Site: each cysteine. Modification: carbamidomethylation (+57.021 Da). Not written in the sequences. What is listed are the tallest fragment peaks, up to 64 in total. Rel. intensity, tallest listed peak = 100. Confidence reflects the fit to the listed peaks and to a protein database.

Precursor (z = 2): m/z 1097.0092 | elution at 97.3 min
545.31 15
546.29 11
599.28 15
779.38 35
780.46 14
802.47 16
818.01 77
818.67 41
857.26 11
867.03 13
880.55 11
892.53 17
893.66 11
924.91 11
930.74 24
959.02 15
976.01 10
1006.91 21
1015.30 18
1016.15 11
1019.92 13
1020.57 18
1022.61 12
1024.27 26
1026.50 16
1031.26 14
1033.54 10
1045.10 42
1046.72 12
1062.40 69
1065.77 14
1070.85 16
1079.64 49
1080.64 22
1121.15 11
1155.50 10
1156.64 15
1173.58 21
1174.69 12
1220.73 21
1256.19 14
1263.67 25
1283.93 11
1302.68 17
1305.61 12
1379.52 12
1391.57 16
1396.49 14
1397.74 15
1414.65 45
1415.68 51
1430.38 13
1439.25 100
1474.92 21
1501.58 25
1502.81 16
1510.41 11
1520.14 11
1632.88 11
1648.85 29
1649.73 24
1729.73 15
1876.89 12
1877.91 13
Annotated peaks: 545.31: b6 | 779.38: y7 | 780.46: y7 13C | 802.47: b8 | 892.53: y8 | 893.66: y8 13C | 1020.57: y9 | 1155.50: b11-18 | 1173.58: b11 | 1174.69: b11 13C | 1263.67: y11 | 1391.57: y12 | 1397.74: b13-17 | 1414.65: b13 | 1648.85: y14 | 1649.73: y14 13C | 1729.73: b16 | 1876.89: b17 | 1877.91: b17 13C
Candidates, best first:
  STADAVQEQDQQLSNNFGLQ	99%
Modified residues: none | Mass error: +2.6 ppm | Bond coverage: 8 of 19 | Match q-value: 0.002 | Measured neutral mass: 2192.004 Da | Cleavage: one end was not made by the enzyme

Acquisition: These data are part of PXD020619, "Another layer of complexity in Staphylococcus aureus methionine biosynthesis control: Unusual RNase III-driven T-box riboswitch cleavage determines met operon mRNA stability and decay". This one is from Staphylococcus aureus subsp. aureus str. Newman. Protein cleavage by trypsin. Frag. method: CID. Expect fragment mass errors of up to 0.5 m/z.